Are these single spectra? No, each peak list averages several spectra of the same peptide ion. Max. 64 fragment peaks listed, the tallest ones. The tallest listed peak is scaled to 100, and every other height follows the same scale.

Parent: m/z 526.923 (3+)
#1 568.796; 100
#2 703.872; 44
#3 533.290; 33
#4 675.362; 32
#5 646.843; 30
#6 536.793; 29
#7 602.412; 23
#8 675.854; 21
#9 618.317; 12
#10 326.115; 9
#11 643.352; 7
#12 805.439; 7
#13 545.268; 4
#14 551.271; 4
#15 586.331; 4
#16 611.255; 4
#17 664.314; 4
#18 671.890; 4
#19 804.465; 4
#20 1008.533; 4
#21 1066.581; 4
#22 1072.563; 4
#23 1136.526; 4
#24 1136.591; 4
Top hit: DGGGGVAGGM[Oxidation]SDSVLRK (near certain, 99%)
Share of listed intensity explained: 89% | Cleavages seen: 9 of 16 | Residues the ladder does not order: D1-G2, G9-M10, S11-D12, S13-K17
Annotation: 326.115 -> b5-H2O, 533.290 -> y10 2+, 536.793 -> y11-CH4SO 2+, 568.796 -> y11 2+, 586.331 -> y12-CH4SO 2+, 602.412 -> y5, 618.317 -> y12 2+, 643.352 -> y14-CH4SO 2+, 646.843 -> y13 2+, 675.362 -> y14 2+, 675.854 -> y14 2+ isotope, 703.872 -> y15 2+, 804.465 -> y7, 1008.533 -> y9, 1136.591 -> y11

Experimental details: Sample source (organism): Zea mays. These are CID spectra.